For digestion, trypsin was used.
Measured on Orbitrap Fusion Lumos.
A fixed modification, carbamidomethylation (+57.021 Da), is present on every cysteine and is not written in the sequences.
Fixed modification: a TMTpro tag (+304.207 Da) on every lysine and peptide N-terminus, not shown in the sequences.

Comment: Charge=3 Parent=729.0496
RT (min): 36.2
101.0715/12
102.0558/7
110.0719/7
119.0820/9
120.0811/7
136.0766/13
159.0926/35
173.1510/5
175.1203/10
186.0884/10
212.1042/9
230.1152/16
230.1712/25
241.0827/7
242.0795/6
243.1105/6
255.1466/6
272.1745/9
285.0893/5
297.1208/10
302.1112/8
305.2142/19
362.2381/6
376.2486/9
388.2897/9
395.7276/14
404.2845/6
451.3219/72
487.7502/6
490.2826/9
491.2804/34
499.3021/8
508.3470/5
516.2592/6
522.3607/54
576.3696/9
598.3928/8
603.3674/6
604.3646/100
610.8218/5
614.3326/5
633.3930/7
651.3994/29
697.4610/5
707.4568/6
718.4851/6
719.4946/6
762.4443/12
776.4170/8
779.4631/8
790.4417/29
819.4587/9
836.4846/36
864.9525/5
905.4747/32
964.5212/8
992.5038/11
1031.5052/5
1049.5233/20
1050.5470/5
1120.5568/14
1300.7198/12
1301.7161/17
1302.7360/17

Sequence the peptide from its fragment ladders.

For precursor m/z 729.0496 and charge 3+: neutral mass 2184.127 Da.

In the y series, reading runs from the C-terminus and begins at water plus a proton (19.018):
y1 451.3219: +432.3041 = K(+304.21)
y2 522.3607: +71.0388 = A
y3 651.3994: +129.0387 = E
y4 779.4631: +128.0637 = Q
y5 836.4846: +57.0215 = G
Step from the final y ion to the whole peptide (MH+): 1348.65 = a gap that this step does not resolve

b series read N-terminus first; origin at a proton (1.007):
b1 362.2381: +361.2308 = G with the terminal +304.21
b2 491.2804: +129.0423 = E
b3 604.3646: +113.0842 = L/I
b4 790.4417: +186.0771 = W
b5 905.4747: +115.0330 = D
b6 992.5038: +87.0291 = S
b7 1049.5233: +57.0195 = G
b8 1120.5568: +71.0335 = A

b 1120.5568 plus y 836.4846 differs from the neutral mass plus two protons by 229.10 = perhaps Q + T (order unknown)

Together the steps give GELWDSGA[229.10]GQEAK, with each open stretch written as its mass. L is written for L/I.

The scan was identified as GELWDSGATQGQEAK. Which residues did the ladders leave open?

229.10: TQ, 229.106 by calculation
Peptide mass: 2184.131 Da (calculated).

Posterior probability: 0.90
Peak annotations:
mz,ion
101.0715,Q immonium
102.0558,E immonium
159.0926,W immonium
186.0884,internal-QG
212.1042,internal-TQ-H2O
230.1152,internal-TQ
305.2142,intact tag
362.2381,b1
451.3219,y1
491.2804,b2
522.3607,y2
576.3696,a3
604.3646,b3
633.3930,y3-H2O
651.3994,y3
762.4443,y4-NH3
779.4631,y4
790.4417,b4
819.4587,y5-NH3
836.4846,y5
905.4747,b5
992.5038,b6
1031.5052,b7-H2O
1049.5233,b7
1120.5568,b8